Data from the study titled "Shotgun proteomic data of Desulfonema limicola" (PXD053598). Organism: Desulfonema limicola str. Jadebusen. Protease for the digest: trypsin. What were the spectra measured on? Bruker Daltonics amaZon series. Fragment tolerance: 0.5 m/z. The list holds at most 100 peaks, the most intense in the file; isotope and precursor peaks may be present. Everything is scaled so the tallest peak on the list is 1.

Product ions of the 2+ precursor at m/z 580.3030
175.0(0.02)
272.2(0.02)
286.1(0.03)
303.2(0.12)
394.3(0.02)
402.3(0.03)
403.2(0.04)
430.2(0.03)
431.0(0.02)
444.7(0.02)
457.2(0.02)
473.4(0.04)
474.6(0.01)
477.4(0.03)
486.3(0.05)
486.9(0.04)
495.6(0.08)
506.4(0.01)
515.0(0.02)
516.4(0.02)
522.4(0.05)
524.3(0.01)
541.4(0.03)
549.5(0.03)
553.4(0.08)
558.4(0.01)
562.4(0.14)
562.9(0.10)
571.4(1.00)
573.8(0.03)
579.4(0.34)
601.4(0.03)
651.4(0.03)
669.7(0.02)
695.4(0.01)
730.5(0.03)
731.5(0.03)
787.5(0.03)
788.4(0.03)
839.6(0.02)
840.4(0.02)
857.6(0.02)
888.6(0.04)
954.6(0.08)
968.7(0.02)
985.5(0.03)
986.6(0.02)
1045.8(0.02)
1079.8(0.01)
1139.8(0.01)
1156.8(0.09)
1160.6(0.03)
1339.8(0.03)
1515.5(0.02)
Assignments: 303.2 y2 +QR, 402.3 y3 +V, 473.4 y4 +A, 601.4 y5 +Q, 787.5 y7 +GE, 394.3 y7^2+, 888.6 y8 +T, 430.2 b5, 857.6 b9, 985.5 b10 +Q, 486.3 y9-H2O^2+, 541.4 b6-H2O, 839.6 b9-H2O, 571.4 parent-H2O^2+, 474.6 y4 iso1, 986.6 b10 iso1
Best hit: LGTTGEQAVQR
Certainty: confident
Modifications: none; Elemental formula: C47H82N16O18; Monoisotopic mass: 1158.5993 Da; Error: -6.8 ppm; Backbone bonds with an ion: 8 of 10; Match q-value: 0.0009; Observed mass: 1158.591 Da; Residues the ladder does not order: L1-T3